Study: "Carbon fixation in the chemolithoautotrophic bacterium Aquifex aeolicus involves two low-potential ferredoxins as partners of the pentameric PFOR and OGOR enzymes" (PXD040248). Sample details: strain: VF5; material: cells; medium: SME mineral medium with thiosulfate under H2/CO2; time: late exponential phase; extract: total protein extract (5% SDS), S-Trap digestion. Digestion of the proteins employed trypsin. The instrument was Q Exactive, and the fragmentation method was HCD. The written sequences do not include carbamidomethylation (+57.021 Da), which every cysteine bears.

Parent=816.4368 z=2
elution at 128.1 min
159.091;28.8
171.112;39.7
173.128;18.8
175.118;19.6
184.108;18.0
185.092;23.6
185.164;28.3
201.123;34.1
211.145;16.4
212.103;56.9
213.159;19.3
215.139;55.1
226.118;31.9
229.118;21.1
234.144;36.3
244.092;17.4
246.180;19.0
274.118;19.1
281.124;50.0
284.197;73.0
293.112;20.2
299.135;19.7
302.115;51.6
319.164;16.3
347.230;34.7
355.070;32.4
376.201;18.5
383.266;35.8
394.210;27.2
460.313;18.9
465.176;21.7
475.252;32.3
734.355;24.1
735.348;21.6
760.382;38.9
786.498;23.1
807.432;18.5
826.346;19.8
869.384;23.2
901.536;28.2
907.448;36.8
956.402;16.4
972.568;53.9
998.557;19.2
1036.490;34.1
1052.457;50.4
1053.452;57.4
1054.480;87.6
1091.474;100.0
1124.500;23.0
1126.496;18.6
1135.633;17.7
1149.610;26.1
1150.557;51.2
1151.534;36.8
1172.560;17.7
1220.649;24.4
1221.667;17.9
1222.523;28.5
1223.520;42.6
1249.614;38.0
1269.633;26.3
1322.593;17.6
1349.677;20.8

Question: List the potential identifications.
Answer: VAIVVNEFGEVGVDGK (secure, 99%)

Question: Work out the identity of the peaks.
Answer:
319.164  y3
475.252  y5
760.382  y8
907.448  y9
1036.490  y10
1150.557  y11
1249.614  y12
171.112  b2
284.197  b3
383.266  b4
807.432  prec-18^2

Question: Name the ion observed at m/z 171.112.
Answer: m/z 171.112 = b2; the first 2 residues (VA), charge 1+.

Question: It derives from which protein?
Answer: Cobalamin synthesis related protein CobW (cobW, O66539), residues 32 to 47.

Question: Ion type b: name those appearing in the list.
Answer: b2, b3 and b4.

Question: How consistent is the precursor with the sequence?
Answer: m/z calculated: 816.4356. Resulting error: +1.5 ppm.